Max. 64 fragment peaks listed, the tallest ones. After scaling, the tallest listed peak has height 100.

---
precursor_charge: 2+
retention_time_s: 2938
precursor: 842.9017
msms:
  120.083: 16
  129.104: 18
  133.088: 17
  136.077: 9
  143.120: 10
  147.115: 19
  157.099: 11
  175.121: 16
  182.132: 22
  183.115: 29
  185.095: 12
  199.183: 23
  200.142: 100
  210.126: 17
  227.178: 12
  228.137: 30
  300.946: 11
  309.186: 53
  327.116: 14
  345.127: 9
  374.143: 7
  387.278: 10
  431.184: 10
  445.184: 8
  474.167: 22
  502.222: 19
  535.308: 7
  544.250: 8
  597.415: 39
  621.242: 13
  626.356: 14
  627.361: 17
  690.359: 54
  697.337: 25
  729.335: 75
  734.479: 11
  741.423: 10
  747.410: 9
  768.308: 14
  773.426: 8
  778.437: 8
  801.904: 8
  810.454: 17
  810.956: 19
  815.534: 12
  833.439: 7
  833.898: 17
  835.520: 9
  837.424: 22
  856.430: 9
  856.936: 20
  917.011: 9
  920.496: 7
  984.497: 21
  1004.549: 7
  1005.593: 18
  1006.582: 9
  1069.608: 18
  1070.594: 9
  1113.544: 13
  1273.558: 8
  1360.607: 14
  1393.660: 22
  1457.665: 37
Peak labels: 147.115 = y1 +K; 690.359 = y6; 837.424 = y7 +F; 984.497 = y8 +F; 1113.544 = y9 +E; 1360.607 = y11 +SC[Carbamidomethyl]; 1457.665 = y12 +P; 729.335 = y12^2; 228.137 = b2 +QV; 129.104 = y1-H2O; 626.356 = y6-CH4SO; 773.426 = y7-CH4SO; 920.496 = y8-CH4SO; 1393.660 = y12-CH4SO; 697.337 = y12-CH4SO^2; 210.126 = b2-H2O; 200.142 = a2; 833.898 = prec-H2O^2; 327.116 = internal-PSC[Carbamidomethyl]-H2O; 345.127 = internal-PSC[Carbamidomethyl]; 374.143 = internal-PM[Oxidation]E; 445.184 = internal-PM[Oxidation]EA; 544.250 = internal-PM[Oxidation]EAV; 621.242 = internal-PSC[Carbamidomethyl]EF; 768.308 = internal-PSC[Carbamidomethyl]EFF; 120.083 = F immonium
Peptide: QVPSC[Carbamidomethyl]EFFPM[Oxidation]EAVK
Chance of being right: 99%
Modifications: carbamidomethylation on C5 and oxidation on M10
Monoisotopic mass: 1683.7637 Da
Precursor error: +14.9 ppm
Explained intensity: 51%
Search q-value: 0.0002
Organism: Carnobacterium maltaromaticum
Measured neutral mass: 1683.789 Da
Stretches of unproven order: Q1-V2, S4-C5, P9-V13
Likely interfering peptide: SDLDALSM[Oxidation]THPILVR [z=2] - 175.121 = y1; 387.278 = y3; 431.184 = b4; 502.222 = b5; 597.415 = y5; 734.479 = y6

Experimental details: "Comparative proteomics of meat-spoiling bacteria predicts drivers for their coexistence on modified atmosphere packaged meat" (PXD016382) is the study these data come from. Experimental condition: material: bacterial cells; medium: meat simulation medium; time: exponential growth phase. The digesting enzyme was trypsin. Spectra were recorded on Q Exactive HF-X using HCD fragmentation.